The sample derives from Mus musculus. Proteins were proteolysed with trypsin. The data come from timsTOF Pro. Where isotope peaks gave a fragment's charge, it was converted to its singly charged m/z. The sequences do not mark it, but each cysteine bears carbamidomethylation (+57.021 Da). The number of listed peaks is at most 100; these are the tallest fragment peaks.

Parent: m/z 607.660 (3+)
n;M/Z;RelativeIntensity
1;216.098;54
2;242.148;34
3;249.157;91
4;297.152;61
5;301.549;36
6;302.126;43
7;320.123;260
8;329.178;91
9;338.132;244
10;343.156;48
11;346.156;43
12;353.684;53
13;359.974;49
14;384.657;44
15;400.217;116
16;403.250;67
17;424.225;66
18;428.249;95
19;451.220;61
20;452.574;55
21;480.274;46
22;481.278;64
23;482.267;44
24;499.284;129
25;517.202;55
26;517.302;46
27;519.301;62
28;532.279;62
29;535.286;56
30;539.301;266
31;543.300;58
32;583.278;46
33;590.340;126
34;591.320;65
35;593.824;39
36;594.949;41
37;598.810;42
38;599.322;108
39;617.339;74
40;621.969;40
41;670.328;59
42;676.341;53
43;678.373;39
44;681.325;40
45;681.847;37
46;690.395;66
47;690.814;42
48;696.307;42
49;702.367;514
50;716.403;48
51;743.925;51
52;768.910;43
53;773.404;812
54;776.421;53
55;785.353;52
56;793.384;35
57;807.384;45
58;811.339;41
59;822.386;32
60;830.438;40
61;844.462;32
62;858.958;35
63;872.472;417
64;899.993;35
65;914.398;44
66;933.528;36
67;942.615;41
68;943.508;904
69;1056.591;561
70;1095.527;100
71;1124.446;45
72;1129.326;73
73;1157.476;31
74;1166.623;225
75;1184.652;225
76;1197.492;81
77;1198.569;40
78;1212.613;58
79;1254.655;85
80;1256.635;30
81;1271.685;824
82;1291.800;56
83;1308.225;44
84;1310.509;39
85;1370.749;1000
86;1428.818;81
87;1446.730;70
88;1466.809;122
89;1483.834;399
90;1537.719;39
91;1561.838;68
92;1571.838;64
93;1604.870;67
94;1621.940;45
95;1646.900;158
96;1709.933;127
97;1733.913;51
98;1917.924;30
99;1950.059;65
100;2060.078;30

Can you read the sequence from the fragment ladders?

Precursor at m/z 607.660 and 3+, hence neutral mass 1819.958 Da.

The y ladder begins at 19.018 (water plus a proton) and is read from the C-terminus:
y? 539.301: +520.283 = unidentified residues
y? 702.367: +163.066 = Y
y? 773.404: +71.037 = A
y? 872.472: +99.068 = V
y? 943.508: +71.036 = A
y? 1056.591: +113.083 = L/I
y? 1184.652: +128.061 = Q
y? 1271.685: +87.033 = S
y? 1370.749: +99.064 = V
y? 1483.834: +113.085 = L/I
y? 1646.900: +163.066 = Y
Spacing between the final y ion and MH+: 174.07 = perhaps S + S

Here is the b series, read from the N-terminus and starting from a proton (1.007):
b? 338.132: +337.125 = unidentified residues
b? 451.220: +113.088 = L/I

These singly charged ions give only part of the sequence: [gap 174.07]YLVSQLAVAY[gap 520.283]. Read L as L or I.

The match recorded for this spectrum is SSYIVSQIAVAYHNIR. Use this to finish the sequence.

174.07 Da is SS, whose residues add up to 174.064.
520.283 Da is HNIR, whose residues add up to 520.287.
The whole peptide comes to 1819.958 Da, against 1819.958 measured.

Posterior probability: 99%
Peak assignments:
539.301	y4
702.367	y5
773.404	y6
872.472	y7
943.508	y8
1056.591	y9
1184.652	y10
1271.685	y11
1370.749	y12
1483.834	y13
1646.900	y14
338.132	b3
451.220	b4
1254.655	y11-NH3
1466.809	y13-NH3
858.958	y15-NH3++
320.123	b3-H2O
532.279	b5-H2O
216.098	SQ internal
242.148	QI internal
329.178	SQI internal
400.217	SQIA internal
428.249	IVSQ internal